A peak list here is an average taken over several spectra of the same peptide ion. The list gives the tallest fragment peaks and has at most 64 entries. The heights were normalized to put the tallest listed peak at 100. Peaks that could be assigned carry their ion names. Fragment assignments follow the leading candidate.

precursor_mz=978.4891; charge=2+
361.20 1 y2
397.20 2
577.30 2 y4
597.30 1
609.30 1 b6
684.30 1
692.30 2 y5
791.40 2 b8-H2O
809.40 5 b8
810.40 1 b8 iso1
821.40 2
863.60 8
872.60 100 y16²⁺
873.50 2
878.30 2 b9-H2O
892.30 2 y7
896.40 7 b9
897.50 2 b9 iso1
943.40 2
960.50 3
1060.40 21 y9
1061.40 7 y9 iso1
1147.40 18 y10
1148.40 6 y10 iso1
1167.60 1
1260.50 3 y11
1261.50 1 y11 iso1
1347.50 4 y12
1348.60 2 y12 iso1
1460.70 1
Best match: LVPGELSLSPAAEDSEWR, probability 0.99
Modifications: none | Formula: C86H134N22O30 | Intensity explained: 89% | From protein: ATP-dependent 6-phosphofructokinase (pfk1, O42938) | Location: 77-94 | Protein's organism: Schizosaccharomyces pombe

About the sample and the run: Sample species: Schizosaccharomyces pombe. Fragmentation = CID. Fragments were measured at unit resolution, so match them within 0.5 m/z.